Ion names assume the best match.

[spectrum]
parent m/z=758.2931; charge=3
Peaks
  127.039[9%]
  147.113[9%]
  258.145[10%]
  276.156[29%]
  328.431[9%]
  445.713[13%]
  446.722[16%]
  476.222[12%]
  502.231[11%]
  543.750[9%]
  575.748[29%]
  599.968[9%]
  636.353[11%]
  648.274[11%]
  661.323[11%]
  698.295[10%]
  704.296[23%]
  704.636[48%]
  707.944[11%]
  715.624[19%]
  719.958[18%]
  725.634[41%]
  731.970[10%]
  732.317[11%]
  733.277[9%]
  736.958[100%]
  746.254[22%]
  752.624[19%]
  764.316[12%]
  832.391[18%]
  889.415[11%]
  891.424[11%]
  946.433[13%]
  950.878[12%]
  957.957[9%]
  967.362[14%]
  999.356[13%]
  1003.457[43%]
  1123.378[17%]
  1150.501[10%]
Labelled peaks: none made
Top hit: unassigned

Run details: The material is from Arabidopsis thaliana. The spectra were recorded on Orbitrap Fusion Lumos.